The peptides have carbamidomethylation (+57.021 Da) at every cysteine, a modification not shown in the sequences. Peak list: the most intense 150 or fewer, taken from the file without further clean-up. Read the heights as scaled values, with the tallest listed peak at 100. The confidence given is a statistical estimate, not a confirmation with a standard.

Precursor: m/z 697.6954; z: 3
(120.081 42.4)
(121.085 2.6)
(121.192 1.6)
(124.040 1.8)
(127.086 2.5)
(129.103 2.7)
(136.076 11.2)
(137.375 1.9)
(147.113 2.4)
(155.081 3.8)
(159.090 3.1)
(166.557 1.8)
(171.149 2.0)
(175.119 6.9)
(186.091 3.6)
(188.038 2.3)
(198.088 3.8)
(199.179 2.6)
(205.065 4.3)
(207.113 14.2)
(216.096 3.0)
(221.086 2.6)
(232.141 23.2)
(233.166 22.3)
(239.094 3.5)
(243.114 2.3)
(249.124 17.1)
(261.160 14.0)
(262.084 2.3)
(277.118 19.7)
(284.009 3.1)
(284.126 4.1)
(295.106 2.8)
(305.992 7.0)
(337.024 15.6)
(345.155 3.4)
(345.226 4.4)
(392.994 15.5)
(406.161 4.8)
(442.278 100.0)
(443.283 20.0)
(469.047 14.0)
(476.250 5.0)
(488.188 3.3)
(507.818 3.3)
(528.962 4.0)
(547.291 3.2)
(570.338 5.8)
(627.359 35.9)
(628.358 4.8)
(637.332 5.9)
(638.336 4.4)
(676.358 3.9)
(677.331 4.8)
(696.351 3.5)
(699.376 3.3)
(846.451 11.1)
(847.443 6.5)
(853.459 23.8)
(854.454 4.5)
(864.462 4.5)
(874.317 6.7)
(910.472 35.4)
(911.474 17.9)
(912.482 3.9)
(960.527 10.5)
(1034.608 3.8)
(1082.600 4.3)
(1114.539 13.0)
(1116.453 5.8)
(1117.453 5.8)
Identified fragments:
* 442.28 = y4
* 120.08 = imm. F
* 627.36 = y6
* 910.47 = y9
* 853.46 = y8
* 232.14 = y2
* 233.17 = a2
* 443.28 = y4 13C
* 911.47 = y9 13C
* 261.16 = b2
* 1114.54 = y11
* 846.45 = b8-H2O
* 960.53 = b9-NH3
* 175.12 = y1
* 847.44 = b8-NH3
* 570.34 = y5
* 476.25 = b4
* 628.36 = y6 13C
* 677.33 = b6-NH3
* 864.46 = b8
* 345.23 = y3
* 205.07 = int(GM[+15.9949])
* 284.13 = int(GPE)
* 912.48 = y9 13C2
* 155.08 = int(GP)
* 547.29 = b5
* 121.09 = imm. F 13C
* 127.09 = int(GP-CO)
* 262.08 = int(GM[+15.9949]G)
Peptide: LFNTAFGLLGM[+15.9949]GPEGQPLGR
How sure: 99%
Modified residues: oxidation on M11 | Elemental formula: C94H147N25O27S | Calculated mass: 2090.0619 Da | Precursor mass error: +1.2 ppm | Share of listed intensity explained: 65% | Protein's organism: Homo sapiens | Residues whose order the peaks leave open: L1-F2, N3-T4, F6-L8, G10-M11, P13-E14

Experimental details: In terms of species, the sample is from Homo sapiens. Precursors were fragmented using HCD.